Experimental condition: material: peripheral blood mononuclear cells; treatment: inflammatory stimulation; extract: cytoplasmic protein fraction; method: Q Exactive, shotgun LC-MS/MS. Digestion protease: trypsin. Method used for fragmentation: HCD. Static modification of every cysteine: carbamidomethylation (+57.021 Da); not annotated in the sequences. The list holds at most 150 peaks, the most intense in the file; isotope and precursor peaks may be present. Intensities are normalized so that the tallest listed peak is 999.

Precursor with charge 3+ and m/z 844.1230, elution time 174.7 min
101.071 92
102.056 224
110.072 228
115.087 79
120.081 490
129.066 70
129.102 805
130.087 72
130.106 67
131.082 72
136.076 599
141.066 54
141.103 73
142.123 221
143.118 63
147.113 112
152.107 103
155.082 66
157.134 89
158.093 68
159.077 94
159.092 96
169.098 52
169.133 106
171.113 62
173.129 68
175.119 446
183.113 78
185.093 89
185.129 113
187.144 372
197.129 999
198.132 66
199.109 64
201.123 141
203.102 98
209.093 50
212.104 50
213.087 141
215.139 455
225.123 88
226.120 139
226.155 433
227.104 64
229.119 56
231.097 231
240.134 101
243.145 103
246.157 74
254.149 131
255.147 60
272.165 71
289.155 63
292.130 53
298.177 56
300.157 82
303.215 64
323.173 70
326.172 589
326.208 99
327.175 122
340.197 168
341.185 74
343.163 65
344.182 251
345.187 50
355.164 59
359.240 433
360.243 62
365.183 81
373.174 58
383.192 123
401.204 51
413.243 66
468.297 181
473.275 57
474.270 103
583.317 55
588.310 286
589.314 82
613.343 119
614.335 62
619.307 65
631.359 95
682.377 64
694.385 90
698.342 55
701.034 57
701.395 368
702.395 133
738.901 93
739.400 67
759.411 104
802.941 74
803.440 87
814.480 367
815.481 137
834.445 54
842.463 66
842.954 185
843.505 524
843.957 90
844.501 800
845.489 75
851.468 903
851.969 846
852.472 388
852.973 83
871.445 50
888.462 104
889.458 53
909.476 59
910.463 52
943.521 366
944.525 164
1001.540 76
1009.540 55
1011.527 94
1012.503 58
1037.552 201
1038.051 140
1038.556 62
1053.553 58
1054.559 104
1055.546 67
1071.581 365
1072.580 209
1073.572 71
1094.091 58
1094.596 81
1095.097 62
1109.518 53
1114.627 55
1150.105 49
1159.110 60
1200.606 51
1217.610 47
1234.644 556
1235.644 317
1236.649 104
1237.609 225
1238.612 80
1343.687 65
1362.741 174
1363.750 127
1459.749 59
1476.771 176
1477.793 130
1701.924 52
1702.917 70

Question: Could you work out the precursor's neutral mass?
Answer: It is 2529.347 Da, since (m/z − 1.00728) × 3 gives that value.

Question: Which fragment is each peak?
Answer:
mz,ion
197.129,b2-18
851.468,y14^2+
851.969,y14^2+ iso1
136.076,imm Y
326.172,b3-18
1234.644,y10
215.139,b2
175.119,y1
359.240,y3
226.155,internal PK
852.472,y14^2+ iso2
187.144,a2
701.395,y6
814.480,y7
943.521,y8
1071.581,y9
1235.644,y10 iso1
588.310,y5
344.182,b3
231.097,internal TE
102.056,imm E
1072.580,y9 iso1
1037.552,y18^2+
468.297,internal PKNK
1476.771,y12
1362.741,y11
340.197,internal PKN
944.525,y8 iso1
201.123,internal TV
213.087,internal DP
1038.051,y18^2+ iso1
815.481,y7 iso1
702.395,y6 iso1
1363.750,y11 iso1
327.175,b3-18 iso1
185.129,internal IA
1236.649,y10 iso2
759.411,internal PKNKYQ
243.145,internal KN
474.270,y4
203.102,internal TE-28
631.359,internal PKNKY
159.077,internal GT
738.901,y12^2+
101.071,imm Q
157.134,internal IA-28
185.093,internal DP-28
803.440,y13^2+ iso1
852.973,y14^2+ iso3
589.314,y5 iso1
300.157,internal ELG
1094.596,y19^2+ iso1
183.113,internal TV-18
802.941,y13^2+
246.157,y2
131.082,internal GT-28
1702.917,y14 iso1
173.129,internal TV-28
158.093,y1-17
739.400,y12^2+ iso1
198.132,b2-18 iso1
842.463,y14-18^2+
343.163,internal IND
143.118,internal LG-28
171.113,internal LG
1038.556,y18^2+ iso2
360.243,y3 iso1
1095.097,y19^2+ iso2
1459.749,y12-17
1094.091,y19^2+
373.174,internal GTVD
229.119,internal DI
141.066,internal GT-18
292.130,internal YQ
1701.924,y14
401.204,internal TELG
345.187,b3 iso1
1150.105,y20-17^2+
1217.610,y10-17

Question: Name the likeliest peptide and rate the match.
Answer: {"LTELGTVDPKNKYQELINDIAR": "firm, 99%"}